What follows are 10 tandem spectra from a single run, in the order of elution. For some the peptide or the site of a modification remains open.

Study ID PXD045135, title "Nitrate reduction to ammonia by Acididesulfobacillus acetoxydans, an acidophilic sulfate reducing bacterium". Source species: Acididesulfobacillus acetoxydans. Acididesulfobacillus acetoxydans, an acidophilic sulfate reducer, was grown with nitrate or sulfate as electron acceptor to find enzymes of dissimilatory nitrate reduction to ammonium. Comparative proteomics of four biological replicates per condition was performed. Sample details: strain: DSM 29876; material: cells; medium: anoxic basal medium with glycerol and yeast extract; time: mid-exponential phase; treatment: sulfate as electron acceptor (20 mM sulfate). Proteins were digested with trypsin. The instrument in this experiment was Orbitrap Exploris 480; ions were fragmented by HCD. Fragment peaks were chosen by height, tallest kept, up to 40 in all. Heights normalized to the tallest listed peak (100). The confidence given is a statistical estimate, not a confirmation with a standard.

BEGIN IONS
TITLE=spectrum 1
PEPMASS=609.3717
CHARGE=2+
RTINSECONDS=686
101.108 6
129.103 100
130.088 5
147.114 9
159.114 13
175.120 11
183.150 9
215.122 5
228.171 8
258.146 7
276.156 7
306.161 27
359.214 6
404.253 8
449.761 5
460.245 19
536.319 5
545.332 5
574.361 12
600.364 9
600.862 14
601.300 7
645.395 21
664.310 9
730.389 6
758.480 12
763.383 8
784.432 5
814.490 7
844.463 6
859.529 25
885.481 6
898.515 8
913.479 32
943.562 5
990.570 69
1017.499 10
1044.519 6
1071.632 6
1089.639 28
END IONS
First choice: KVMTIAGLKEK, probability 0.99
PTMs: none; Taxon: Acididesulfobacillus acetoxydans
Annotation: 129.10 [y1-H2O]; 990.57 [y9]; 1089.64 [y10]; 859.53 [y8]; 645.40 [y6]; 600.86 [parent-NH3²⁺]; 574.36 [y5]; 758.48 [y7]; 147.11 [y1]; 600.36 [parent-H2O²⁺]; 404.25 [y3]; 228.17 [b2]; 276.16 [y2]; 258.15 [y2-H2O]; 814.49 [b8]; 101.11 [a1]; 1071.63 [b10]; 359.21 [b3]; 536.32 [b10²⁺]; 130.09 [y1-NH3]
Probably co-isolated: ALDRVSAAEMR [z=2] - 175.12 [y1]; 306.16 [y2]; 664.31 [y6]; 763.38 [y7]; 784.43 [b8]; 913.48 [b9]; 1044.52 [b10]

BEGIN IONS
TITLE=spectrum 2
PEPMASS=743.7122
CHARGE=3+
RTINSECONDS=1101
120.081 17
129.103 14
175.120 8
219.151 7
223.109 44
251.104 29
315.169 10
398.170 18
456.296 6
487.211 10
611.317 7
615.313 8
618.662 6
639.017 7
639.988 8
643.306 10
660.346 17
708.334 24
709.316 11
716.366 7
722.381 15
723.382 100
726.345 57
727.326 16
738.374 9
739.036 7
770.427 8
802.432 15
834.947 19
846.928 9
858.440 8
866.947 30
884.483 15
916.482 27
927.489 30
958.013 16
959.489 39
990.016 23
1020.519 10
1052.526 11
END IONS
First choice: SYFVEANRQKGM(ox)TGENLLR, probability 0.90
PTMs: oxidation on M12; Taxon: Acididesulfobacillus acetoxydans
Annotation: 223.11 [a2]; 866.95 [y15²⁺]; 251.10 [b2]; 916.48 [y16²⁺]; 990.02 [y17²⁺]; 834.95 [y15-CH4SO²⁺]; 398.17 [b3]; 120.08 [imm F]; 660.35 [y17³⁺]; 958.01 [y17-CH4SO²⁺]; 884.48 [y16-CH4SO²⁺]; 722.38 [parent-CH4SO³⁺]; 175.12 [y1]; 858.44 [y15-NH3²⁺]

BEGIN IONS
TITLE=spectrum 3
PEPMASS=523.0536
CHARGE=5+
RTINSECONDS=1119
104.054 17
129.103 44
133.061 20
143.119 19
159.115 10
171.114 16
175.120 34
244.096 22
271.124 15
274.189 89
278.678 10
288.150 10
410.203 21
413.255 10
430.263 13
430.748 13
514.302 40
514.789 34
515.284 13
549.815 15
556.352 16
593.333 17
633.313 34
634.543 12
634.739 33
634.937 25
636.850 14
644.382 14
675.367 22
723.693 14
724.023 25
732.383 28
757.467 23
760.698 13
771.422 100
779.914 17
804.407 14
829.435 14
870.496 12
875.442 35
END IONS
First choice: DQAQDQETHGGATSSAAEHFLRVR, probability 0.90
PTMs: none; Taxon: Acididesulfobacillus acetoxydans
Annotation: 274.19 [y2]; 514.30 [y8²⁺]; 175.12 [y1]; 724.02 [y20³⁺ M+1]; 244.10 [b2]; 593.33 [y10²⁺]; 779.91 [y15²⁺]; 549.82 [y9²⁺]; 723.69 [y20³⁺]; 636.85 [y11²⁺]
Probably co-isolated: MRLLGAEVR [z=2] - 288.15 [b2]; 644.38 [y6]; 757.47 [y7]; 771.42 [b7]; 870.50 [b8]

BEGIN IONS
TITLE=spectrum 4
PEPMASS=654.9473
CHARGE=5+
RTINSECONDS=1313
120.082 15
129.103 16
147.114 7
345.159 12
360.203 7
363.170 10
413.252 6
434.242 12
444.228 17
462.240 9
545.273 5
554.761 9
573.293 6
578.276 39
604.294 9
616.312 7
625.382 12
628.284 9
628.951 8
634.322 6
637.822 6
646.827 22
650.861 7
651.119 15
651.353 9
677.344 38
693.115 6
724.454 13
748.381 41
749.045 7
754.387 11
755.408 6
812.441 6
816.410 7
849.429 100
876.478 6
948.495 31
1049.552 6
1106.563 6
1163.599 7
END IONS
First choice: ALRGVAGVTNAQVDLGKNEAVVSGSAGRDEMAK, probability 0.60
Annotation: 129.10 [y1-H2O]; 724.45 [b8]; 625.38 [b7]; 754.39 [y22³⁺]; 554.76 [y11²⁺]; 651.35 [parent-H2O⁵⁺]; 604.29 [y12²⁺]; 147.11 [y1]; 413.25 [b9²⁺]
Probably co-isolated: FGGTVTAVSMGGAR [z=2] - 360.20 [y4]; 363.17 [b4]; 462.24 [b5]; 578.28 [y6]; 634.32 [b7]; 677.34 [y7]; 748.38 [y8]; 849.43 [y9]; 948.50 [y10]; 1049.55 [y11]; 1106.56 [y12]; 1163.60 [y13]

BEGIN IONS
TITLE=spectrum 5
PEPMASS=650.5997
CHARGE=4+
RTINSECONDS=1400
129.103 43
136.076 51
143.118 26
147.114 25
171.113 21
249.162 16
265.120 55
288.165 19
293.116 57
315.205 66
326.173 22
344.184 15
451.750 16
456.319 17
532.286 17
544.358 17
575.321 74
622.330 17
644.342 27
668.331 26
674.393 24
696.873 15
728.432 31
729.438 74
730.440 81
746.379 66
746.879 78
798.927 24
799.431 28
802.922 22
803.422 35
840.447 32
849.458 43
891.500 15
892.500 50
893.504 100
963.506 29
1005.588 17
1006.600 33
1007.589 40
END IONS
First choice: AVLDKM(ox)EAQLRPVETPMVPYPAK, probability 0.90
PTMs: oxidation on M6; Taxon: Acididesulfobacillus acetoxydans
Annotation: 575.32 [y5]; 315.21 [y3]; 136.08 [imm Y]; 849.46 [b15²⁺]; 129.10 [y1-H2O]; 840.45 [b15-H2O²⁺]; 963.51 [b17²⁺]; 799.43 [y14²⁺]; 143.12 [a2]; 147.11 [y1]; 798.93 [b14²⁺]; 674.39 [y6]; 326.17 [internal PVE]; 171.11 [b2]; 288.17 [y5²⁺]; 451.75 [y8²⁺]

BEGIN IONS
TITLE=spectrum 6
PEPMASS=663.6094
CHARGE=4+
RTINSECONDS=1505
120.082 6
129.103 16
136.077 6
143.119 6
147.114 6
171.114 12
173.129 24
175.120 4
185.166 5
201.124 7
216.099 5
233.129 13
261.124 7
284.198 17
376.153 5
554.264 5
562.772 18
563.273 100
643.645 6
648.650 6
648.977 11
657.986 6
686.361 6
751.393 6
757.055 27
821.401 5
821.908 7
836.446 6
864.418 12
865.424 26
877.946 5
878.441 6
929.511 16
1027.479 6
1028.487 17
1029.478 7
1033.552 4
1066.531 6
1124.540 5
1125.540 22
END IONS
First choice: VALVPDHFTPNKDIASAEQAKLMR, probability 0.90
PTMs: none; Taxon: Acididesulfobacillus acetoxydans
Annotation: 757.06 [y20³⁺]; 284.20 [b3]; 171.11 [b2]; 143.12 [a2]; 836.45 [y15²⁺]; 120.08 [imm F]; 686.36 [y18³⁺]; 1033.55 [y9]; 175.12 [y1]

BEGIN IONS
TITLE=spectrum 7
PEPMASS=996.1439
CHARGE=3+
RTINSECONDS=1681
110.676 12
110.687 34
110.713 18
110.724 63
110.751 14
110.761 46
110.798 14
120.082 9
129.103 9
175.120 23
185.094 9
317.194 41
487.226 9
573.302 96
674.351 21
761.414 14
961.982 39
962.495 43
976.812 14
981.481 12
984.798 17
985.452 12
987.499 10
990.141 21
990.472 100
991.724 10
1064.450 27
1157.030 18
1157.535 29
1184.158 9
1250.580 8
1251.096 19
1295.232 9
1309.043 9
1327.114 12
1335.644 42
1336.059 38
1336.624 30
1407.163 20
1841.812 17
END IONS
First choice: NTRDGGFSNDIHANVQDVRTDIEDAAR, probability 0.60
Annotation: 990.47 [parent-NH3³⁺]; 573.30 [y10²⁺]; 317.19 [y3]; 961.98 [y17²⁺]; 1157.54 [b21²⁺ M+1]; 1064.45 [b10]; 175.12 [y1]; 674.35 [y6]; 990.14 [parent-H2O³⁺]; 1157.03 [b21²⁺]; 1841.81 [b17]; 1327.11 [b24-NH3²⁺]; 487.23 [b4]; 120.08 [imm F]; 1250.58 [y23²⁺]

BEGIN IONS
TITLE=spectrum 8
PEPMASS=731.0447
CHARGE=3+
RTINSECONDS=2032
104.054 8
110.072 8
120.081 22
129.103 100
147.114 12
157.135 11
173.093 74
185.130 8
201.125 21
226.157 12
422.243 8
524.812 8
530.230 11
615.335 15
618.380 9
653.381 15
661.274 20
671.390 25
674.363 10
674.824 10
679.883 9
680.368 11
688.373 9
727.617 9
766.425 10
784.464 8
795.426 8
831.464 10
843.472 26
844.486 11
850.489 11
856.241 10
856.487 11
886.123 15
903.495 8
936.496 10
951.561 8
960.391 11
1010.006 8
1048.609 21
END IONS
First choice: M(ox)PAMDVPSDFKLPQGFKLPG, probability 0.40; else MPAM(ox)DVPSDFKLPQGFKLPG, probability 0.15
Annotation (top candidate): 173.09 [y2]; 843.47 [y8]; 671.39 [internal PQGFKL]; 120.08 [imm F]; 661.27 [b6]; 960.39 [b9]; 674.82 [b12²⁺]; 688.37 [internal PSDFKL]; 104.05 [imm M]; 1010.01 [b18²⁺]; 422.24 [y8²⁺]

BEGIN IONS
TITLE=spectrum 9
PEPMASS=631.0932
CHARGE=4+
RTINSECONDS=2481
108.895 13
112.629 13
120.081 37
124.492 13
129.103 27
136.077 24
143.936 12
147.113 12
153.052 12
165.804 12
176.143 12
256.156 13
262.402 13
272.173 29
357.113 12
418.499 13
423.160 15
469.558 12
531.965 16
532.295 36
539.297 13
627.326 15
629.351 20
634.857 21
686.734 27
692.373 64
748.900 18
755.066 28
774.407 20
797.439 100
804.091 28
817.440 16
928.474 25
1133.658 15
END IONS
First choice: LRLMDQGNPLDLLERELNEPR, probability 0.90
PTMs: none; Taxon: Acididesulfobacillus acetoxydans
Annotation: 797.44 [y13²⁺]; 692.37 [y11²⁺]; 272.17 [y2]; 928.47 [b8]; 634.86 [y10²⁺]; 629.35 [b5]; 531.97 [y13³⁺]; 627.33 [b11²⁺]

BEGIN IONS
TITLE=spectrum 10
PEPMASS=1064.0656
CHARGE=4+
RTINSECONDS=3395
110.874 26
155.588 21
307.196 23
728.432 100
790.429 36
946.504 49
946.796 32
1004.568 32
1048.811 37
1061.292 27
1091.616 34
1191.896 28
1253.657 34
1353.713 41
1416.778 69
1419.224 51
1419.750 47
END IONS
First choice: RRPEPKPNSEQFIPVDM(ox)VITAVGQMPDLSYLPLTLER, probability 0.55
Annotation: 728.43 [y6]; 1416.78 [y12]; 1419.22 [b25²⁺]; 946.50 [b25³⁺]; 1353.71 [b24²⁺]; 790.43 [b13²⁺]; 1091.62 [y9]; 1004.57 [y8]